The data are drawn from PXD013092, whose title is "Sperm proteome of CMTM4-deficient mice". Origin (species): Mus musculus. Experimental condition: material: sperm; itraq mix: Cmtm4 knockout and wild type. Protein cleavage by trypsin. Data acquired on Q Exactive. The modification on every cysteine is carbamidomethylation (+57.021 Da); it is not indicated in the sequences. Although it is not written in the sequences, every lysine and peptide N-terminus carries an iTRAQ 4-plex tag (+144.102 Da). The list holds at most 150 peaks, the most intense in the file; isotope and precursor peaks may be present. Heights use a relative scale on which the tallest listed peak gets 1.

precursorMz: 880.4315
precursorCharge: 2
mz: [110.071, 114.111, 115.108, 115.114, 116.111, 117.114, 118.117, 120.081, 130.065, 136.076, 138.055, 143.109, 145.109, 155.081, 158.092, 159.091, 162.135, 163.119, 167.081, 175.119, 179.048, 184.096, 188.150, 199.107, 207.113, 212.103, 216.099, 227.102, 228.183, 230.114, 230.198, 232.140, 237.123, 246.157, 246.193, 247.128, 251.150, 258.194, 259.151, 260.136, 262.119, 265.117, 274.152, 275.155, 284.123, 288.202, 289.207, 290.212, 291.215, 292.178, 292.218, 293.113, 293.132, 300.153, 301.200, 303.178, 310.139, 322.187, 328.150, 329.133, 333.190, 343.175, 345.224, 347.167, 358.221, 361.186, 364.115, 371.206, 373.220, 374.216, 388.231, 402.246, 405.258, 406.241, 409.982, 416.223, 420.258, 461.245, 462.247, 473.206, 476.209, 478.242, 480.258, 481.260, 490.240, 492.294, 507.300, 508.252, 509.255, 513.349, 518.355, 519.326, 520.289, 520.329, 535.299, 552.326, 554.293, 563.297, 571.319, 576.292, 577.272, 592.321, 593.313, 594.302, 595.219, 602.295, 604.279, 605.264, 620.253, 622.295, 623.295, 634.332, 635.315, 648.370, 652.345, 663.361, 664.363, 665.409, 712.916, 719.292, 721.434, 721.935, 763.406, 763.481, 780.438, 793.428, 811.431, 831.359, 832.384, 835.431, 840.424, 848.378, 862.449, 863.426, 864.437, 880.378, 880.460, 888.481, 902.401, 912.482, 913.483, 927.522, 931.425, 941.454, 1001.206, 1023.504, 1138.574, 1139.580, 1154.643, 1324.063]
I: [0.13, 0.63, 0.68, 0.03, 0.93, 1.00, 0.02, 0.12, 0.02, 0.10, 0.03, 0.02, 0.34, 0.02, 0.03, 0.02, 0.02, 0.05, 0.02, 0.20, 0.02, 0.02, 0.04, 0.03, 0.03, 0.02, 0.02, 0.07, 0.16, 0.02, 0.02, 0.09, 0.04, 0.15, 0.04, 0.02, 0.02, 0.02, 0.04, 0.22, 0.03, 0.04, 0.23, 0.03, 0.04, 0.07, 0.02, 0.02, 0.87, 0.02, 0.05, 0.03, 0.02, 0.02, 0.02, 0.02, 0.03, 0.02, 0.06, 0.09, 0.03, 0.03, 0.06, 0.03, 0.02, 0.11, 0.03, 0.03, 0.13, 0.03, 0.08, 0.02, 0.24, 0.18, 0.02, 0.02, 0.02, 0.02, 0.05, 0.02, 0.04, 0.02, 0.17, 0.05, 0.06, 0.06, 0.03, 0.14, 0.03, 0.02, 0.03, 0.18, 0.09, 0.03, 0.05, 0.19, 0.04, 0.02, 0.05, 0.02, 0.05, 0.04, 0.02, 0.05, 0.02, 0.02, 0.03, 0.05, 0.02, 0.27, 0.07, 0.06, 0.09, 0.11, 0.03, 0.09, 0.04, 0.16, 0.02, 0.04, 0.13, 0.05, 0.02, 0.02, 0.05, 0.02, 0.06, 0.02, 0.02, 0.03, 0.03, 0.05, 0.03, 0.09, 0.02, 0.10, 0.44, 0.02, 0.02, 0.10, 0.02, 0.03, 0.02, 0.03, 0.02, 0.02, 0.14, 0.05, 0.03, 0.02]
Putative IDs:
* ESFNPETYELDK (99%)
PTMs: only the fixed ones
Elemental formula: C73[13C]6H118N16[15N]2O27
Precursor mass error: -4.1 ppm
Intensity explained: 60%
Bonds covered: 10 of 11
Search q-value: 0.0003
Precursor neutral mass: 1758.848 Da
Stretches of unproven order: P5-E6
Peak identities: 114.111 reporter ion; 115.108 reporter ion; 115.114 reporter ion; 116.111 reporter ion; 117.114 reporter ion; 118.117 reporter ion isotope; 120.081 imm. F; 136.076 imm. Y; 145.109 tag ion; 199.107 internal-PE-CO; 212.103 internal-NP; 227.102 internal-PE; 237.123 internal-TY-CO; 246.157 a1; 262.119 internal-FN; 265.117 internal-TY; 274.152 b1; 275.155 b1 isotope; 291.215 y1; 292.218 y1 isotope; 293.113 internal-YE; 310.139 internal-PET-H2O; 328.150 internal-PET; 333.190 a2; 343.175 b2-H2O; 361.186 b2; 388.231 y2-H2O; 406.241 y2; 480.258 a3; 481.260 a3 isotope; 490.240 b3-H2O; 508.252 b3; 509.255 b3 isotope; 519.326 y3; 520.329 y3 isotope; 594.302 a4; 604.279 b4-H2O; 605.264 b4-NH3; 620.253 internal-PETYE; 622.295 b4; 623.295 b4 isotope; 648.370 y4; 793.428 y5-H2O; 811.431 y5; 831.359 b6-NH3; 912.482 y6; 913.483 y6 isotope; 931.425 b7-H2O; 1023.504 y7-H2O; 1138.574 y8; 1139.580 y8 isotope